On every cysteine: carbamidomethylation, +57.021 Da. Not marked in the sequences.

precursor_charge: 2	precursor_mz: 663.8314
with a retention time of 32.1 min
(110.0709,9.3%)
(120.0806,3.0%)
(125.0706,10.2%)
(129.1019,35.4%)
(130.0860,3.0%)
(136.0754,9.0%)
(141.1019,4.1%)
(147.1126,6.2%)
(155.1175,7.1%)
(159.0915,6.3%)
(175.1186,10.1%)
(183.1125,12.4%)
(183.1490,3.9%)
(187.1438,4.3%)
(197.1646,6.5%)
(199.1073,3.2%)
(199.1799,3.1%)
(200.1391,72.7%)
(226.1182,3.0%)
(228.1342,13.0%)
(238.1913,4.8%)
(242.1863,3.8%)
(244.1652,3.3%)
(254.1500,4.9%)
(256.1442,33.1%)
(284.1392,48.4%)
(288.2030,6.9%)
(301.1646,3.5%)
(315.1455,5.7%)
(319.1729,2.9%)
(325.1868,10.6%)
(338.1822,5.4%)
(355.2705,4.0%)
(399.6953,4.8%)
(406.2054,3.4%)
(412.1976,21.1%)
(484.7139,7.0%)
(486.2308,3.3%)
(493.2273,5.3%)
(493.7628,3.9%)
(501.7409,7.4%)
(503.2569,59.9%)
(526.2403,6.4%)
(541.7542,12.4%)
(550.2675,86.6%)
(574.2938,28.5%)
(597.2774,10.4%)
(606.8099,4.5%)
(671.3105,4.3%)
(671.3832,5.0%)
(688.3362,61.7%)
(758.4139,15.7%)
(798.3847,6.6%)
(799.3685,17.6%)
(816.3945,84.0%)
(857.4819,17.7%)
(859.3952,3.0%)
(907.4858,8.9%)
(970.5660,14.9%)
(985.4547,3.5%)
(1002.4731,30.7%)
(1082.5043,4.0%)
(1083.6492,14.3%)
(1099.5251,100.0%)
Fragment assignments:
mz,ion
175.1186,y1 +R
319.1729,y3 +SG
406.2054,y4 +S
503.2569,y5 +P
574.2938,y6 +A
688.3362,y7 +N
816.3945,y8 +Q
1002.4731,y9 +W
501.7409,y9++
1099.5251,y10 +P
550.2675,y10++
606.8099,y11++ +L
228.1342,b2 +NL
325.1868,b3 +P
301.1646,y3-H2O
486.2308,y5-NH3
671.3105,y7-NH3
798.3847,y8-H2O
799.3685,y8-NH3
399.6953,y8-H2O++
985.4547,y9-NH3
493.2273,y9-NH3++
1082.5043,y10-NH3
541.7542,y10-NH3++
200.1391,a2
256.1442,int(PW-CO)
284.1392,int(PW)
315.1455,int(WQ)
412.1976,int(PWQ)
526.2403,int(PWQN)
597.2774,int(PWQNA)
159.0915,imm W
Peptide: NLPWQNAPSSGR
Assignment confidence: 99%
Not ruled out: n/a
PTMs: none
Precursor mass error: +0.5 ppm
Matched intensity: 76%
Residues the ladder does not order: S10-G11
Probable second peptide in the scan: KIIIVSSAPQIR [z=2] - b2 242.1863, y2 288.2030, b3 355.2705, y6 671.3832, y7 758.4139, y8 857.4819, y9 970.5660, y10 1083.6492

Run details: Organism: Prevotella intermedia ATCC 25611 = DSM 20706. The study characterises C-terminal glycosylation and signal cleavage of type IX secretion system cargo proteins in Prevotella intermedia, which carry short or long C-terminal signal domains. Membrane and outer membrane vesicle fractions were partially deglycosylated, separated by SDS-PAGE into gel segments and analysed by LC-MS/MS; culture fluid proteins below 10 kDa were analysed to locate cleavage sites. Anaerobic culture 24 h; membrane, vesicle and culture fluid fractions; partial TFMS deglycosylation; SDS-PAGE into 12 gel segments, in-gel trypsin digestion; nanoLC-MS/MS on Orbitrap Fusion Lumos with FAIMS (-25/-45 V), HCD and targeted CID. Cleaved with trypsin. Acquisition was done on Orbitrap Fusion Lumos.